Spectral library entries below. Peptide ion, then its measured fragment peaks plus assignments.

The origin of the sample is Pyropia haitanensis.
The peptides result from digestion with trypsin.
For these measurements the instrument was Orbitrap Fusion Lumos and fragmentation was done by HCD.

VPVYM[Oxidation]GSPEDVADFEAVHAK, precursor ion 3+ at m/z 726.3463
m/z 169.133 (9) a2
m/z 175.089 (20)
m/z 175.119 (30)
m/z 178.206 (16)
m/z 178.246 (20)
m/z 187.108 (10)
m/z 197.127 (12) b2
m/z 203.084 (10)
m/z 209.104 (10) int(HA)
m/z 227.105 (9) int(PE)
m/z 342.131 (55) int(PED)
m/z 343.140 (8)
m/z 345.150 (11)
m/z 355.210 (40) y3
m/z 401.221 (9) y7^2
m/z 454.277 (10) y4
m/z 512.193 (12)
m/z 525.318 (24) y5
m/z 606.292 (9) b5
m/z 633.276 (9)
m/z 651.286 (10) int(PVYM[Oxidation]GS)
m/z 654.359 (30) y6
m/z 655.354 (16)
m/z 684.233 (10)
m/z 686.356 (9) b7-CH4SO
m/z 689.292 (12)
m/z 698.306 (8)
m/z 699.310 (10)
m/z 720.638 (8)
m/z 721.272 (9)
m/z 732.340 (28) b7-H2O
m/z 733.330 (12)
m/z 747.808 (14)
m/z 750.354 (64) b7
m/z 770.355 (14)
m/z 771.332 (9)
m/z 801.425 (31) y7
m/z 833.834 (15)
m/z 841.416 (10)
m/z 842.401 (8)
m/z 916.457 (73) y8
m/z 918.449 (12)
m/z 937.845 (9)
m/z 969.459 (8)
m/z 976.455 (16) b9
m/z 977.432 (10)
m/z 979.882 (8)
m/z 987.488 (74) y9
m/z 989.453 (11)
m/z 992.404 (15)
m/z 1002.372 (17)
m/z 1003.336 (9)
m/z 1006.407 (8)
m/z 1015.423 (9)
m/z 1023.915 (8)
m/z 1027.486 (13)
m/z 1078.419 (73)
m/z 1086.573 (9) y10
m/z 1091.476 (100) b10
m/z 1190.543 (11) b11
m/z 1201.567 (11) y11
m/z 1376.524 (8)
m/z 1377.633 (9)
m/z 1427.721 (8)
Confidence: confident